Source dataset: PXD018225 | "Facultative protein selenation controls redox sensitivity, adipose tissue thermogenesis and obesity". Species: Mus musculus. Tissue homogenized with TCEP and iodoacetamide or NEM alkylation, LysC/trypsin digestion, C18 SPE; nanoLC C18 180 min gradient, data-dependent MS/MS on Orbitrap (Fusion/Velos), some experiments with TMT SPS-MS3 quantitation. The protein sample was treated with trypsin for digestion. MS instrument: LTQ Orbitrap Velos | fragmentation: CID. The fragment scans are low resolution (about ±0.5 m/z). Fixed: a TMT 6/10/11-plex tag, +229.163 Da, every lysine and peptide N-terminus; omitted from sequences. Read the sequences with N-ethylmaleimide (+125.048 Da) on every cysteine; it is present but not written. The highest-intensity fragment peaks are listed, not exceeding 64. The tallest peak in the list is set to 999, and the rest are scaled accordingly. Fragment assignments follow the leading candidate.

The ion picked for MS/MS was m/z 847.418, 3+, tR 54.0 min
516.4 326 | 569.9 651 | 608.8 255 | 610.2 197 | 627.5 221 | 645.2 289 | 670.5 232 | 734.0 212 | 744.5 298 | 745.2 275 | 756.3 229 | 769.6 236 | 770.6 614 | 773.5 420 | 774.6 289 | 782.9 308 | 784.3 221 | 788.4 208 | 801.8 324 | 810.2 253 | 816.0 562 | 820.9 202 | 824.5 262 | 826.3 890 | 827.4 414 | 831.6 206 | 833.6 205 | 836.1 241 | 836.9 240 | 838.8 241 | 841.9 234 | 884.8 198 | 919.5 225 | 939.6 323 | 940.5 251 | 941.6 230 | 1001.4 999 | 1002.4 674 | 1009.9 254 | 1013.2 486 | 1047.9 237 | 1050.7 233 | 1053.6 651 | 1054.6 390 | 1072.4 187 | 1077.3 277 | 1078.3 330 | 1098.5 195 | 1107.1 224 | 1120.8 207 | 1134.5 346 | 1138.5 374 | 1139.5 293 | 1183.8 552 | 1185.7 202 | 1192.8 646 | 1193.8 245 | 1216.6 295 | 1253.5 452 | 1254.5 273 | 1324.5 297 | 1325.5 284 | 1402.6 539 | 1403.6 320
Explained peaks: 516.4 [y4], 645.2 [y5], 773.5 [y6], 1001.4 [y7], 1138.5 [y8], 569.9 [y8 2+], 1253.5 [y9], 627.5 [y9 2+], 1324.5 [y10], 744.5 [y11 2+], 801.8 [y12 2+], 670.5 [b3], 769.6 [b4], 826.3 [b5], 1053.6 [b7], 1216.6 [b8], 1402.6 [b10], 770.6 [b11 2+], 884.8 [b12 2+], 1013.2 [b14 2+], 1077.3 [b15 2+], 1134.5 [b16 2+], 1183.8 [b17 2+], 756.3 [y6-NH3], 939.6 [b6 or b13-H2O 2+], 827.4 [b5 iso1], 1002.4 [y7 iso1], 1054.6 [b7 iso1], 1139.5 [y8 iso1], 1254.5 [y9 iso1], 1325.5 [y10 iso1], 1403.6 [b10 iso1]
Likeliest peptide: VICVGLNYADHCQEQNVR
Match probability: 99%
Chemical formula: C106[13C]4H171N30[15N]O34S2; Calculated monoisotopic mass: 2539.2151 Da; Cleavages seen: 15 of 17; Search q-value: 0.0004; From protein: Oxaloacetate tautomerase Fahd2a, mitochondrial (Fahd2a, Q3TC72); Residues: 108-125; Taxon: Mus musculus